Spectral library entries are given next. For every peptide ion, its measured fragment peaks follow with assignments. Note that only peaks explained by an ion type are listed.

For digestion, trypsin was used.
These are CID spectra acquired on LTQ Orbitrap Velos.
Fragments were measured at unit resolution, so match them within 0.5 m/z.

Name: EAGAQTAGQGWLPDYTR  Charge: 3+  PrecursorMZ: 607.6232
1171.50/33(b12+i) 1170.63/119(b12) 1058.53/45(b11+i) 1057.43/159(b11) 950.46/21(y7) 765.36/51(y6+i) 764.34/246(y6) 746.79/21(y13(2+)) 652.35/154(y5+i) 651.31/1000(y5)
632.41/36(y11(2+)) 629.26/54(b7) 585.84/773(b12(2+)) 576.92/213(b12-18(2+)) 554.24/73(y4) 529.23/278(b11(2+)) 520.39/92(b11-18(2+)) 457.20/37(b5) 326.23/267(y5(2+)) 311.14/24(b4-18)
Reliability: almost certain

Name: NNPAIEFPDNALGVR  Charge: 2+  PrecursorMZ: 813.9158
1452.80/55(b14) 1398.80/76(y13) 1301.70/49(y12) 1296.70/43(b12) 1284.69/38(y12-17) 1230.75/143(y11) 1118.53/32(y10+i) 1117.62/590(y10) 1099.57/38(y10-18) 989.63/32(y9+i)
988.55/579(y9) 842.53/51(y8+i) 841.53/661(y8) 787.24/26(b7+i) 786.30/209(b7) 770.25/23(b7-17+i) 769.35/177(b7-17) 758.46/32(a7) 699.90/1000(y13(2+)) 639.34/163(b6)
629.43/31(y6) 622.38/95(b6-17) 510.30/104(b5) 493.26/73(b5-17) 380.15/56(b4-17)
Reliability: almost certain

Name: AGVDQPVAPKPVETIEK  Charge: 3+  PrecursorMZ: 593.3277
854.23/119(y16(2+)) 825.75/161(y15(2+)) 816.60/17(y7+i) 815.46/32(y7) 776.15/1000(y14(2+)) 738.42/23(b8) 718.62/258(y13(2+)) 709.80/94(y13-18(2+) or y13-17(2+)) 654.62/553(y12(2+)) 602.39/55(y5-17)
569.80/50(y16(3+)) 556.47/95(y10(2+)) 550.83/206(y15(3+)) 520.81/45(y9(2+)) 472.31/12(b5+i) 471.23/42(b5) 343.16/34(b4)
Reliability: almost certain